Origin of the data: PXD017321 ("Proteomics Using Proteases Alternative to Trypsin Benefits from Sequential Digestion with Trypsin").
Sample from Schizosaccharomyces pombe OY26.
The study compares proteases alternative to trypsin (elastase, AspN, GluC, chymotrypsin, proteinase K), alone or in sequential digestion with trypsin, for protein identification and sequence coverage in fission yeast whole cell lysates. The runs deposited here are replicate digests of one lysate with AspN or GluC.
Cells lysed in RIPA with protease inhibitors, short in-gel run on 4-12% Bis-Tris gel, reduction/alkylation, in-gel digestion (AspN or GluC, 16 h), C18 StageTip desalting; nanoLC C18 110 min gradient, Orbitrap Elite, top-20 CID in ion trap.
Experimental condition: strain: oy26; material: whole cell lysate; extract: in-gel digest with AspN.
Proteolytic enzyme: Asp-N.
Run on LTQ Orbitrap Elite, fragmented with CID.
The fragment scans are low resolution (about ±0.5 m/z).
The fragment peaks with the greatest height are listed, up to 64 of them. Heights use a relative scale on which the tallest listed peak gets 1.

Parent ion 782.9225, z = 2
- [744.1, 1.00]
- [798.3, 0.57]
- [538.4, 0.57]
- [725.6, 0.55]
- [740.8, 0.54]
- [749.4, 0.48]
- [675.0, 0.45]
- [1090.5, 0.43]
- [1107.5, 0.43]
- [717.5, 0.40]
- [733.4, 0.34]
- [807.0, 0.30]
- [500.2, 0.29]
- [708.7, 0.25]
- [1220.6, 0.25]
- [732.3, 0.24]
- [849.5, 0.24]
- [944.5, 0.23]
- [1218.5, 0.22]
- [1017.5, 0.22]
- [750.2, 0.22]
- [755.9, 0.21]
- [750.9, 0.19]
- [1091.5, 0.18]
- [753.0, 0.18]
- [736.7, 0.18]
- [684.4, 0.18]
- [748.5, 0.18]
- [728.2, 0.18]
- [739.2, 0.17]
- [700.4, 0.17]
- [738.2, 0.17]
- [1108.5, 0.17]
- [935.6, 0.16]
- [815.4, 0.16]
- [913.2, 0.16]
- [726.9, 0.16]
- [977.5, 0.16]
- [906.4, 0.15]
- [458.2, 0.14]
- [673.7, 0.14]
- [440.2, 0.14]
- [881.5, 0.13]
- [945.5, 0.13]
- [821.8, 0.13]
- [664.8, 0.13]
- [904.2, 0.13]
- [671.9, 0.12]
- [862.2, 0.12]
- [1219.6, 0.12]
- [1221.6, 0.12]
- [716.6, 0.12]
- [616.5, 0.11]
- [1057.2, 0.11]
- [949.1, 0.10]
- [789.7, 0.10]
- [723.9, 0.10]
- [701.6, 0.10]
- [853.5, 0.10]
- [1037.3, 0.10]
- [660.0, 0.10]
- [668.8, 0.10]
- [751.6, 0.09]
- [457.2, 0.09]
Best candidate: DTKLYERALQQSL
Reliability: 99%
Other possibilities: n/a
Modified residues: none
Elemental formula: C68H113N19O23
Explained intensity: 38%
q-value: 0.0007
Measured neutral mass: 1563.830 Da
Order taken from the database: Q11-S12
Assignments: 798.3 [y7-NH3+], 725.6 [y12++], 675.0 [y11++], 1090.5 [b9+], 1107.5 [y9+], 717.5 [b12++], 1220.6 [y10+], 732.3 [b6-H2O+], 944.5 [y8+], 1218.5 [b10+], 1091.5 [b9+ iso1], 1108.5 [y9+ iso1], 815.4 [y7+], 977.5 [b8+], 906.4 [b7+], 458.2 [b4+], 440.2 [b4-H2O+], 945.5 [y8+ iso1], 1219.6 [b10+ iso1], 1221.6 [y10+ iso1], 457.2 [y4-H2O+]